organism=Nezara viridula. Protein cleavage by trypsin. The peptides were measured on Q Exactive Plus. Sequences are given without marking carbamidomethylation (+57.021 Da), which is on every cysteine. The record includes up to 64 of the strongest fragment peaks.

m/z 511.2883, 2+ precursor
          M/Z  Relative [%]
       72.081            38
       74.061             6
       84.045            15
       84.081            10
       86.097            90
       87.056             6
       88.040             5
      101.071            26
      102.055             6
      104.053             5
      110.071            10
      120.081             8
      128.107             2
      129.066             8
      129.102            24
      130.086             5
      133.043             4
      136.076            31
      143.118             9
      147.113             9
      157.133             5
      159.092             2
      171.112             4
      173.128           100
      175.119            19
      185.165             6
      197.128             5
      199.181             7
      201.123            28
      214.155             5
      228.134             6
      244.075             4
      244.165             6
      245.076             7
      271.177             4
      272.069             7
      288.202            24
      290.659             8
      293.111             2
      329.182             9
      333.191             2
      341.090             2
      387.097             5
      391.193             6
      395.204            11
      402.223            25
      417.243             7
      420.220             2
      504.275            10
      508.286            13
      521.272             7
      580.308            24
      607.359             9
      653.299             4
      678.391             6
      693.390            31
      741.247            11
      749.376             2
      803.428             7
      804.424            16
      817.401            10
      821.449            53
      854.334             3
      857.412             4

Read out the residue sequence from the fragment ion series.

A precursor at m/z 511.2883 with charge 2+ means a neutral mass of 1020.562 Da.

Stepping through the y ions from the C-terminus, beginning from water plus a proton (19.018):
y1 175.119: +156.101 = R
y2 288.202: +113.083 = L/I
y3 417.243: +129.041 = E
y4 580.308: +163.065 = Y
y5 693.390: +113.082 = L/I
y6 821.449: +128.059 = Q
Spacing between the final y ion and MH+: 200.12 = a mass that would fit L/I + S, or T + V

From a start of one proton (1.007), the b ions read from the N-terminal end:
b2 201.123: +200.116 = a mass that would fit L/I + S, or T + V
b3 329.182: +128.059 = Q

Putting the steps together: {200.116}QLYELR. This is not a full sequence. Leu and Ile weigh the same, so both are written L.

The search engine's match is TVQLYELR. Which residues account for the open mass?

The gap of 200.116 is TV, calculated 200.116.
The peptide's calculated mass is 1020.560 Da.

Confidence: near certain
Labelled peaks:
| m/z | ion |
|---|---|
| 72.081 | imm. V |
| 74.061 | a1 |
| 84.045 | imm. E-H2O |
| 86.097 | imm. L/I |
| 101.071 | imm. Q |
| 102.055 | imm. E |
| 136.076 | imm. Y |
| 173.128 | a2 |
| 175.119 | y1 |
| 201.123 | b2 |
| 228.134 | int(VQ) |
| 271.177 | y2-NH3 |
| 288.202 | y2 |
| 290.659 | y4^2 |
| 293.111 | int(YE) |
| 329.182 | b3 |
| 402.223 | y6-H2O^2 |
| 417.243 | y3 |
| 580.308 | y4 |
| 693.390 | y5 |
| 804.424 | y6-NH3 |
| 821.449 | y6 |